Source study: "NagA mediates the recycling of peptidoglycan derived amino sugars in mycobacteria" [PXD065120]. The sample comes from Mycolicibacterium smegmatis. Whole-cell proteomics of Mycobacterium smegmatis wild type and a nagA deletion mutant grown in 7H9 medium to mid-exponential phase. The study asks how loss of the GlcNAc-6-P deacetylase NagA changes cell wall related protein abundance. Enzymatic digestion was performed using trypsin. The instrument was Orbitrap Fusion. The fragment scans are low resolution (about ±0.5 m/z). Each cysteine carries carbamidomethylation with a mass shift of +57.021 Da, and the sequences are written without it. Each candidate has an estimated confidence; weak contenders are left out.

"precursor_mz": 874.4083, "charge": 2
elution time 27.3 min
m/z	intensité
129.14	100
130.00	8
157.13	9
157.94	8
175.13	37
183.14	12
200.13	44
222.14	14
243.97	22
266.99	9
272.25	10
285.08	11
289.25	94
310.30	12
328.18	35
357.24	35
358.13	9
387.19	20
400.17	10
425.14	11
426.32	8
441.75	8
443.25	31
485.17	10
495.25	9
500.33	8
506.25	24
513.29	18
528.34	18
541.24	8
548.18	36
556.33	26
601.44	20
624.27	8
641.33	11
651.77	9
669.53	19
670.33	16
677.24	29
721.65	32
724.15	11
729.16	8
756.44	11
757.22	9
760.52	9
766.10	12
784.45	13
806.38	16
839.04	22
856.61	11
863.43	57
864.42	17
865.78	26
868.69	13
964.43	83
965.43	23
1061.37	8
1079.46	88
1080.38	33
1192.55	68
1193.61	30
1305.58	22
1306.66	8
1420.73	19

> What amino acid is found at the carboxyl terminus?
Arginine, symbol R.

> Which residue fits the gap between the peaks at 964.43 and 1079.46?
The gap comes to 115.03. The residue that fits is aspartate (D), residue mass 115.03.

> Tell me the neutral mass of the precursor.
First m/z − 1.00728, then × 2: 1746.802 Da.

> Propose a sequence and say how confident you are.
AKQDLLDTGEEGSDNR
Conf.: high, 99%

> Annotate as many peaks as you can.
157.13 y1-H2O
175.13 y1
183.14 b2-NH3
200.13 b2
272.25 y2-NH3
289.25 y2
310.30 b3-H2O
328.18 b3
387.19 y3-NH3
425.14 b4-H2O
443.25 b4
528.34 a5
548.18 y5
556.33 b5
641.33 a6
669.53 b6
677.24 y6
756.44 a7
784.45 b7
806.38 y7
839.04 y15^2
863.43 y8
864.42 y8 iso1
964.43 y9
965.43 y9 iso1
1079.46 y10
1080.38 y10 iso1
1192.55 y11
1193.61 y11 iso1
1305.58 y12
1306.66 y12 iso1
1420.73 y13